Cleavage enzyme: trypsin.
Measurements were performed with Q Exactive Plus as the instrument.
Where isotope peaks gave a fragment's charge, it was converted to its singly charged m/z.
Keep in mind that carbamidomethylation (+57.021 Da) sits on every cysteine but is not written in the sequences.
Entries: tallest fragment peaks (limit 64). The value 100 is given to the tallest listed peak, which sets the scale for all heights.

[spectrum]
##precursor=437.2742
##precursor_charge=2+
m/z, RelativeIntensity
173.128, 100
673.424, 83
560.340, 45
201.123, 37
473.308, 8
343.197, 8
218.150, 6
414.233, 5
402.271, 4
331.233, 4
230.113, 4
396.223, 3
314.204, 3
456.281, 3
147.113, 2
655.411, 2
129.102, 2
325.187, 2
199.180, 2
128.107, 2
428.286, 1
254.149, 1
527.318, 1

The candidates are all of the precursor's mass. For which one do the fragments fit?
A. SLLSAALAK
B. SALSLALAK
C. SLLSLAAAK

A, which is SLLSAALAK.

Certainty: high, 99%
Annotation: 147.113 y1; 218.150 y2; 331.233 y3; 402.271 y4; 473.308 y5; 560.340 y6; 673.424 y7; 201.123 b2; 314.204 b3; 129.102 y1-H2O; 456.281 y5-NH3; 655.411 y7-H2O; 173.128 a2; 230.113 internal SAA; 343.197 internal LSAA